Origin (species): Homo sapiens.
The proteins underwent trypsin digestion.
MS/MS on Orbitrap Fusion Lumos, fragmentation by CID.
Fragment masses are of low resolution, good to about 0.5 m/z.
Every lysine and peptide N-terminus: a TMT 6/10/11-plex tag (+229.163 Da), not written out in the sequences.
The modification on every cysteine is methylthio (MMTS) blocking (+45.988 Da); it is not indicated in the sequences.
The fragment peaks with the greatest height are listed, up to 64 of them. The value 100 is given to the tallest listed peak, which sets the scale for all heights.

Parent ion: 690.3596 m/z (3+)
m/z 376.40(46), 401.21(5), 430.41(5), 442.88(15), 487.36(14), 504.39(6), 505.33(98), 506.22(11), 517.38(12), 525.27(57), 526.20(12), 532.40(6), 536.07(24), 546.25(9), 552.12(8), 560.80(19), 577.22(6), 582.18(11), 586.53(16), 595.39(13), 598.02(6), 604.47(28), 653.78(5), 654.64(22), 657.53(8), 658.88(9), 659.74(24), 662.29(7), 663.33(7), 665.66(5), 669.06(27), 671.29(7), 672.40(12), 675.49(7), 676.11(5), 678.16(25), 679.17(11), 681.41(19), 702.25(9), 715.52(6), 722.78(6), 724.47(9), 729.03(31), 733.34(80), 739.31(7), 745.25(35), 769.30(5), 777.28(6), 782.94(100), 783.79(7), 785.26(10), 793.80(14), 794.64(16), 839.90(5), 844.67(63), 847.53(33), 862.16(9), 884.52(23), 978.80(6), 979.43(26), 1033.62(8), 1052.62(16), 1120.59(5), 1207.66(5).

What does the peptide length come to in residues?
Number of residues: 14.

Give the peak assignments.
y1+ +K 376.40; y2+ +E 505.33; b2+ +TV 430.41; b4+ +QL 671.29; b6+ +NV 884.52; b7+ +C 1033.62; b7++ 517.38; b8+ +S 1120.59; b8++ 560.80; b9+ +S 1207.66; b10++ +E 669.06; b12++ +EV 782.94; b13++ +E 847.53; y2-H2O+ 487.36; y4-H2O+ 715.52; b9-H2O++ 595.39; b11-H2O++ 724.47; y3+ or b9++ 604.47; y4+ or b11++ 733.34; y2+ M+1 506.22

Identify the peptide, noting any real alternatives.
1) TVQLNVCSSEEVEK 0.99

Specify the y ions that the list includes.
y1 and y2.